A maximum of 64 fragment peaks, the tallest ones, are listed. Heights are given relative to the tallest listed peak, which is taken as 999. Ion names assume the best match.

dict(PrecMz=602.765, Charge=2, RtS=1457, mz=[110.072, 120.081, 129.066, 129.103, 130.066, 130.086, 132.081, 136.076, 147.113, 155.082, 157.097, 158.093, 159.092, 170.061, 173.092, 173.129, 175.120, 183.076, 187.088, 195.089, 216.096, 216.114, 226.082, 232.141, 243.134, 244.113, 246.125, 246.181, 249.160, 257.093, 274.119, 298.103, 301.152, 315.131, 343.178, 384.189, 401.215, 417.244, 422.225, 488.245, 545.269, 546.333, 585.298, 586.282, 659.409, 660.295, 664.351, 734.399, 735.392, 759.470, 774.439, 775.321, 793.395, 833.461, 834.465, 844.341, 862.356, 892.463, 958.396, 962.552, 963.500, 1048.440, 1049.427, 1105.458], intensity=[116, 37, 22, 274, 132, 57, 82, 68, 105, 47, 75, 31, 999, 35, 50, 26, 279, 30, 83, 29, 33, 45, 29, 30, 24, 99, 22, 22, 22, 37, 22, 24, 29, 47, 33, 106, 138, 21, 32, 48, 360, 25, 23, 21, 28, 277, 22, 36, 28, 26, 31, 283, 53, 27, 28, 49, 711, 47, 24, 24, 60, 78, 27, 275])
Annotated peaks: 175.120 [y1], 401.215 [y3], 488.245 [y4], 545.269 [y5], 660.295 [y6], 775.321 [y7], 862.356 [y8], 1048.440 [y9], 1105.458 [y10], 157.097 [b2], 343.178 [b3], 158.093 [y1-NH3], 384.189 [y3-NH3], 844.341 [y8-H2O], 129.103 [a2], 246.125 [int WS-CO], 274.119 [int WS], 159.092 [W immonium]
Interpretation: VGWSDDGSPER
Estimated confidence: very strong, 99%
Cleavages seen: 9 of 10
Measured neutral mass: 1203.515 Da

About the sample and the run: The sample is from Triticum aestivum. Protein cleavage by trypsin. The fragments were produced by HCD.